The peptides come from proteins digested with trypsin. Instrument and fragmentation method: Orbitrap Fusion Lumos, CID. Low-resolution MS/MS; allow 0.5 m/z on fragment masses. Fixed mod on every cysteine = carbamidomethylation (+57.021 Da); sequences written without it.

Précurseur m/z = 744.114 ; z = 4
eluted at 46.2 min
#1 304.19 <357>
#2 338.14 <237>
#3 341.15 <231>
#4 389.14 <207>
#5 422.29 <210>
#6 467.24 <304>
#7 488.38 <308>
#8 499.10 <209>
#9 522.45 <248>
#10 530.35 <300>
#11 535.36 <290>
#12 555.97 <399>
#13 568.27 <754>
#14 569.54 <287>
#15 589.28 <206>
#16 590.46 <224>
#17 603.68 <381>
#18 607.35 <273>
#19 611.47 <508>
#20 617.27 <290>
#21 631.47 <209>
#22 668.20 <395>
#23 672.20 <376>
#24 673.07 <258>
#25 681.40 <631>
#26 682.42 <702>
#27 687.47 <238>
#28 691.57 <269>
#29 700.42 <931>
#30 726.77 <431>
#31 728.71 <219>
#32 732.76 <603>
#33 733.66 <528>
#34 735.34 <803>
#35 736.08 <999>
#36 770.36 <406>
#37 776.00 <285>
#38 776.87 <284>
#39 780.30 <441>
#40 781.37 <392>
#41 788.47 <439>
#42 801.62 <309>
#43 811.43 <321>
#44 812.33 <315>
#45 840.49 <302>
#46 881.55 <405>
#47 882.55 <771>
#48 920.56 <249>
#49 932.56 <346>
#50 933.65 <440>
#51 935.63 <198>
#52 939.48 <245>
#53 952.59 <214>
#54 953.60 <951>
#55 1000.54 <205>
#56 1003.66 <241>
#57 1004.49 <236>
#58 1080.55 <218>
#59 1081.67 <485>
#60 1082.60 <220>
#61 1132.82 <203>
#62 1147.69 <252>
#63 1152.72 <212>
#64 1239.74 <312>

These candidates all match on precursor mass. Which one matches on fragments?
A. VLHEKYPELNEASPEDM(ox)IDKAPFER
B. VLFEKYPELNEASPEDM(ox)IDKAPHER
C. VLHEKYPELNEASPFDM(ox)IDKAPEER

VLHEKYPELNEASPFDM(ox)IDKAPEER, listed as C. Ion matches (b and y): 11 for A, 8 for B and 15 for C.

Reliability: 0.99
Assignments: 304.19 (y2), 499.10 (b8++), 530.35 (y4), 589.28 (b5-H2O), 607.35 (b5), 732.76 (y12++), 770.36 (b6), 776.00 (y13++), 811.43 (y14++), 935.63 (b16++), 939.48 (y8-H2O)